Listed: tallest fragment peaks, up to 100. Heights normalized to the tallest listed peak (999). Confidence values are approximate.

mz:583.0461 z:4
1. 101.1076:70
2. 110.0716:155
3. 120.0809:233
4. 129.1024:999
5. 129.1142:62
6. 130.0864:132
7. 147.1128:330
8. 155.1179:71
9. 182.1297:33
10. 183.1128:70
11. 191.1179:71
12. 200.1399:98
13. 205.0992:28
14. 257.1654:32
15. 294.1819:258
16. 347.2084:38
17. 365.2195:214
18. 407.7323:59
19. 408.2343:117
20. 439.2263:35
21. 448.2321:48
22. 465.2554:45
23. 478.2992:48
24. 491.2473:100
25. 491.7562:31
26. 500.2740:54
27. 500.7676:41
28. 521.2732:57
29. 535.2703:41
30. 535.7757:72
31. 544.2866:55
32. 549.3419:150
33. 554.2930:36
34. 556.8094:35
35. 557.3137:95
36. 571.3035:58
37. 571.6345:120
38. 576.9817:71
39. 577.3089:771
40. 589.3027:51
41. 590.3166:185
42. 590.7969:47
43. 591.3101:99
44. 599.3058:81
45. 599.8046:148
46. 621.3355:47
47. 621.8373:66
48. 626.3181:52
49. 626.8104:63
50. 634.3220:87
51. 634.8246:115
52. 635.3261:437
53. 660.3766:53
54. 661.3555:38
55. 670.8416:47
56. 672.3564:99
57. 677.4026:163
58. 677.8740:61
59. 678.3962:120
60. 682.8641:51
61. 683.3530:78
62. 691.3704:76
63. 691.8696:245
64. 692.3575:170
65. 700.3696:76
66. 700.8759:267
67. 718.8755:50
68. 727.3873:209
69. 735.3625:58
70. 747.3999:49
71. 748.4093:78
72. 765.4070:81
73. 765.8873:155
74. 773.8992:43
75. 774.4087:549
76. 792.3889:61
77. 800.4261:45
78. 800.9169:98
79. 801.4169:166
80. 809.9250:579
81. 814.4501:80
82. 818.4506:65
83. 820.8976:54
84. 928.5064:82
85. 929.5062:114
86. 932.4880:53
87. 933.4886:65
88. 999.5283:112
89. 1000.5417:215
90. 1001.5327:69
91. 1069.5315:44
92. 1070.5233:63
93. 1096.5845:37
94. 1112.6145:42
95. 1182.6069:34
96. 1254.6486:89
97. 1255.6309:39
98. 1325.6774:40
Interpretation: ISHTFVNGHLAYENGVVSEQK
Probability: 0.99
Next best: n/a
Modifications: none
Chemical formula: C103H157N29O33
Error: +2.3 ppm
Matched intensity: 24%
Bond coverage: 10 of 20
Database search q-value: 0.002
Protein match: Dihydroorotase, multifunctional complex type (Celly_0991, F0RE58)
Position in protein: 415-435
Species: Cellulophaga lytica
Precursor neutral mass: 2328.155 Da
Residues whose order the peaks leave open: I1-T4, F5-N7, G8-A11, S18-Q20
Peak annotations:
101.1076  immonium K
110.0716  immonium H
120.0809  immonium F
129.1024  y1-H2O
130.0864  y1-NH3
147.1128  y1
183.1128  b2-H2O
439.2263  b4
491.2473  y4
589.3027  b11++
590.3166  y5
670.8416  b12++
672.3564  y6-NH3
735.3625  b13++
765.8873  y14++
792.3889  b14++
820.8976  b15++

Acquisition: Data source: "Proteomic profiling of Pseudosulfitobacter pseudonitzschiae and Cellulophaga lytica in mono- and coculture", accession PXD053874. The study's record names Cellulophaga lytica and Pseudosulfitobacter pseudonitzschiae. Sample conditions: material: cells from agar colonies; medium: RMAR agar (1.2% agar). Proteins were subjected to digestion with trypsin. Recorded with HCD fragmentation (instrument: Orbitrap Exploris 480).